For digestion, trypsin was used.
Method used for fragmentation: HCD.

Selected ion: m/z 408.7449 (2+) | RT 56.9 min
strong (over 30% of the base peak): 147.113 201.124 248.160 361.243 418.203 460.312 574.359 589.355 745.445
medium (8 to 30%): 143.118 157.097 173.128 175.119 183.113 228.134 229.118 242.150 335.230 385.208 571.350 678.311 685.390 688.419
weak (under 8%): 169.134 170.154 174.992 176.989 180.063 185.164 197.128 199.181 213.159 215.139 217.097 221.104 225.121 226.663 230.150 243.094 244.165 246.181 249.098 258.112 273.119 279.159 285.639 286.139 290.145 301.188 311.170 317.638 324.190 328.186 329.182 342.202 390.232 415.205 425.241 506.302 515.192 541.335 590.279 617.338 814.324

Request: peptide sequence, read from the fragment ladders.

Neutral precursor mass: 815.475 Da, from m/z 408.7449 at charge 2+.

Series: y; read from: C-terminus; start: water plus a proton (19.018):
y1 147.113: +128.095 = K
y2 248.160: +101.047 = T
y3 361.243: +113.083 = L/I
y4 460.312: +99.069 = V
y5 589.355: +129.043 = E
y6 688.419: +99.064 = V
y7 745.445: +57.026 = G
Remainder from the last y ion to MH+: 71.04 = A

The match is AGVEVLTK (calculated mass 815.475 Da). The steps do not tell L from I, so the letters chosen there are not shown by the ladders.

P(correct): 99%
Peak annotations:
ion	m/z
y1	147.113
internal GV	157.097
internal VL-CO	185.164
internal LT-H2O	197.128
internal VE-CO	201.124
internal VL	213.159
internal LT	215.139
b3	228.134
internal VE	229.118
y2-H2O	230.150
y2	248.160
internal GVE	286.139
internal EVL-H2O	324.190
internal VEV	328.186
internal EVL	342.202
y3	361.243
internal GVEV	385.208
y4	460.312
y5	589.355
y6	688.419
y7	745.445